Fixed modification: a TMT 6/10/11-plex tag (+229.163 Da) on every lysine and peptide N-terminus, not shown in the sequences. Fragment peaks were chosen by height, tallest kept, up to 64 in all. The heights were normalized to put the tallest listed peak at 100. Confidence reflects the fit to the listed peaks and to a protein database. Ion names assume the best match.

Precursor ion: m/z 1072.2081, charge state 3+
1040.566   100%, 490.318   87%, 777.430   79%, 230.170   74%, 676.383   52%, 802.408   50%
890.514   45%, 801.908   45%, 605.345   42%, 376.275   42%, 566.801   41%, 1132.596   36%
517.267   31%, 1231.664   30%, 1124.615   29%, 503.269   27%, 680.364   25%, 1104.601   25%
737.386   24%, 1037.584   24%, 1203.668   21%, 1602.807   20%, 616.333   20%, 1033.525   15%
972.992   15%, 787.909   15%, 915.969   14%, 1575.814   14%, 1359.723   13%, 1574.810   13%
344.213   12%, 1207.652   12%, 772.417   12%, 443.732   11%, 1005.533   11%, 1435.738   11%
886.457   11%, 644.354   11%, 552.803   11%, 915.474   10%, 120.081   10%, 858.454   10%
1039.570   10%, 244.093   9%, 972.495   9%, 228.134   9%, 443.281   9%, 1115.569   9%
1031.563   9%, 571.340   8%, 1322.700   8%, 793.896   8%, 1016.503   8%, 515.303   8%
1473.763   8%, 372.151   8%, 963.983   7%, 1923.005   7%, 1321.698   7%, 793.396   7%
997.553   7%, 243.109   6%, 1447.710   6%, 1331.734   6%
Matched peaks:
- 376.275: y1
- 490.318: y2
- 605.345: y3
- 676.383: y4
- 777.430: y5
- 890.514: y6
- 1037.584: y7
- 1124.615: y8
- 644.354: b3
- 772.417: b4
- 886.457: b5
- 443.732: b5 2+
- 1033.525: b6
- 517.267: b6 2+
- 1132.596: b7
- 566.801: b7 2+
- 1231.664: b8
- 616.333: b8 2+
- 1359.723: b9
- 680.364: b9 2+
- 1473.763: b10
- 737.386: b10 2+
- 1602.807: b11
- 801.908: b11 2+
- 858.454: b12 2+
- 915.474: b13 2+
- 972.495: b14 2+
- 1207.652: y9-CH4SO
- 1321.698: y10-CH4SO
- 1435.738: y11-CH4SO
- 1016.503: b6-NH3
- 1115.569: b7-NH3
- 793.396: b11-NH3 2+
- 963.983: b14-NH3 2+
- 1005.533: a6
- 1104.601: a7
- 1203.668: a8
- 1331.734: a9
- 1574.810: a11
- 228.134: int VQ
- 243.109: int QN
- 244.093: int NE
- 372.151: int EQN
- 120.081: immonium F
- 230.170: whole tag
- 793.896: b11-NH3 2+ 13C
- 802.408: b11 2+ 13C
- 915.969: b13 2+ 13C
- 972.992: b14 2+ 13C
- 1322.700: y10-CH4SO 13C
- 1575.814: a11 13C
Candidates, best first:
- REEQNFVVQNEINNM[+15.9949]SFLTADNK (confidence 0.99)
Modified residues: oxidation on M15
Theoretical neutral mass: 3213.6130 Da
Mass error: -3.3 ppm
Matched intensity: 83%
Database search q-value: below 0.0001
From protein: Ryanodine receptor 1 (RYR1, A0A3Q2ID92)
Location: 3454-3476
Organism: Equus caballus
Order not fixed by the main ion series: R1-E3

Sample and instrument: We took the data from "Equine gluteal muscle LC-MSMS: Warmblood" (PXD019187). Sample from Equus caballus. Proteolysis was carried out with trypsin. Spectrometer: Q Exactive HF.